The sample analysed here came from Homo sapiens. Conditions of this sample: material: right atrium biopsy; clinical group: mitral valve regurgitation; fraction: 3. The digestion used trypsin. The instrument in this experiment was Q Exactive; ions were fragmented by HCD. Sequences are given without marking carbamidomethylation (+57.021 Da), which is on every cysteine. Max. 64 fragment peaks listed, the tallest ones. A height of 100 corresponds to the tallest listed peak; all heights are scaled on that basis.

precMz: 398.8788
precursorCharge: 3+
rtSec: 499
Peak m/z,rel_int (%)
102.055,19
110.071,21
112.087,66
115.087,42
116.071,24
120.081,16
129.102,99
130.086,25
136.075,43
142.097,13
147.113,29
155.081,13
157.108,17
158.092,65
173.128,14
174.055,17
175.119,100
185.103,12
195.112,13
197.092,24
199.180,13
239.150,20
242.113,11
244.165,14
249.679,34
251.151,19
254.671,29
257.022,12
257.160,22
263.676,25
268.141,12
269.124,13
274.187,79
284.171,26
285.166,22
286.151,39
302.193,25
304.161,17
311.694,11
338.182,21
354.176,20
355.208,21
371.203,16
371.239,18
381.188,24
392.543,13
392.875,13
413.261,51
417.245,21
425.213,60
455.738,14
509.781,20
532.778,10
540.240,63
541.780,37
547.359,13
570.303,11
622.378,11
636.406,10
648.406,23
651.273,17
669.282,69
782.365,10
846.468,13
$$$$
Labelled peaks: immonium E (102.055), immonium R-17 (112.087), immonium Y (136.075), y1-18 (157.108), y1-17 (158.092), y1 (175.119), b4-18^2 (254.671), b4^2 (263.676), b2-17 (268.141), b2 (285.166), y2 (338.182), parent-18^3 (392.875), b3 (413.261), y3 (425.213), y7^2 (455.738), y4 (540.240), y5-18 (651.273), y5 (669.282), y6 (782.365)
Possible identities:
1. RQKLEDSYR 0.99
Chemical formula: C50H83N17O17; Explained intensity: 42%; Bonds covered: 7 of 8; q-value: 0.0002; Protein's organism: Homo sapiens